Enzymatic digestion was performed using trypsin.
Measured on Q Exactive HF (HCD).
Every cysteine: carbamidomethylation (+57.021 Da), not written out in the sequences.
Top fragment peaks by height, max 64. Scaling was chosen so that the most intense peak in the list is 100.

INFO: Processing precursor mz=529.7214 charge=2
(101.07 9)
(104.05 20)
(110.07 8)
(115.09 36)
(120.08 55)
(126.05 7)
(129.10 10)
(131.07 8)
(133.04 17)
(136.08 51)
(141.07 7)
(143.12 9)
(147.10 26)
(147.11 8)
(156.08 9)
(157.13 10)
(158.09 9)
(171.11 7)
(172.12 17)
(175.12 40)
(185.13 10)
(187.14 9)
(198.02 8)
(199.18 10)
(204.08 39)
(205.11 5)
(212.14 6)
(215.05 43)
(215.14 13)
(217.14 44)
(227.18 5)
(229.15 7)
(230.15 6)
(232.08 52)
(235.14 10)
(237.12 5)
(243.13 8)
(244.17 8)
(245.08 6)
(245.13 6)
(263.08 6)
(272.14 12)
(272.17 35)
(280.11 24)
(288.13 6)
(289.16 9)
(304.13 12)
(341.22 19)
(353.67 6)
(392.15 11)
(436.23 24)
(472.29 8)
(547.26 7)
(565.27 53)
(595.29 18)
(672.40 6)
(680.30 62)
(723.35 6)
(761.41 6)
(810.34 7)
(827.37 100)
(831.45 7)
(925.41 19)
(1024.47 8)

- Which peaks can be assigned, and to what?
  175.12 [y1 +R] | 289.16 [y2 +N] | 436.23 [y3 +F] | 565.27 [y4 +E] | 680.30 [y5 +D] | 827.37 [y6 +F] | 232.08 [b2 +AC] | 158.09 [y1-NH3] | 272.14 [y2-NH3] | 547.26 [y4-H2O] | 810.34 [y6-NH3] | 204.08 [a2] | 245.08 [DE internal] | 392.15 [FDE internal] | 120.08 [F immonium] | 133.04 [C(cam) immonium]

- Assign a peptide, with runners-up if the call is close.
  ACFDEFNR (99%)